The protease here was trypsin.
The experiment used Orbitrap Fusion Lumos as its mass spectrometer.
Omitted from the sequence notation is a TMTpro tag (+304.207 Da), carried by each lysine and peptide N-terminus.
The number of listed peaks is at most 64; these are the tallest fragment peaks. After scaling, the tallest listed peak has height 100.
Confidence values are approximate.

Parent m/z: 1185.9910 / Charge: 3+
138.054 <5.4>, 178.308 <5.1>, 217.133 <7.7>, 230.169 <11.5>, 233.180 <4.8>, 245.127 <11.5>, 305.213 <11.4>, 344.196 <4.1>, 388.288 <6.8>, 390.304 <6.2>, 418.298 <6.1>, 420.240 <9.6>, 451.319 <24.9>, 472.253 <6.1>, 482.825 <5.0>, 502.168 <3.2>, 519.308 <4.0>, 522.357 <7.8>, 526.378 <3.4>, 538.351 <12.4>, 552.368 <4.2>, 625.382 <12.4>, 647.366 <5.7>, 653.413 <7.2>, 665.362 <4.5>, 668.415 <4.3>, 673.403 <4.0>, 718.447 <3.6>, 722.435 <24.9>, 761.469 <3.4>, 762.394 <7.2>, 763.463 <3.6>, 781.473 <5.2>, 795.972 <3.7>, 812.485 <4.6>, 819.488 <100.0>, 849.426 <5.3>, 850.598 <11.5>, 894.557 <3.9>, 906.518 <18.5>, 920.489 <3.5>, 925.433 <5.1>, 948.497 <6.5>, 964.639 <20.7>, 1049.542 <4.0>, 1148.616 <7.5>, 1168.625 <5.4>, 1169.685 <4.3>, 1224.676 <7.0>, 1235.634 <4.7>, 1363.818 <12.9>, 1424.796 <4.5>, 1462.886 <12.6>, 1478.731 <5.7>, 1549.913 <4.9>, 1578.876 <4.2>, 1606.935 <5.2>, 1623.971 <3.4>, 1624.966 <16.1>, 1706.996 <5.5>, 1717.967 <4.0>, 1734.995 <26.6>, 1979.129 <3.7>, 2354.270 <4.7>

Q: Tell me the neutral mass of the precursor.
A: By the relation M = (m/z − 1.00728) × 3, M is 3554.951 Da.

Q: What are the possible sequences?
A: LKNPSSQVSGQPFVQTTNQSPPSSK - 0.99

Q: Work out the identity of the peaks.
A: 451.32 [y1] | 538.35 [y2] | 625.38 [y3] | 722.44 [y4] | 819.49 [y5] | 906.52 [y6] | 1148.62 [y8] | 418.30 [b1] | 850.60 [b2] | 964.64 [b3] | 482.83 [b3^2] | 1363.82 [b7] | 1462.89 [b8] | 1549.91 [b9] | 1606.94 [b10] | 1735.00 [b11] | 1979.13 [b13] | 673.40 [b7-H2O^2] | 1717.97 [b11-NH3] | 390.30 [a1] | 1707.00 [a11] | 217.13 [internal PF-CO] | 245.13 [internal PF] | 344.20 [internal PFV] | 472.25 [internal QPFV] | 305.21 [cleaved tag]

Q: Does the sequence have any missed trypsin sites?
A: 1; cleavage was missed after K2.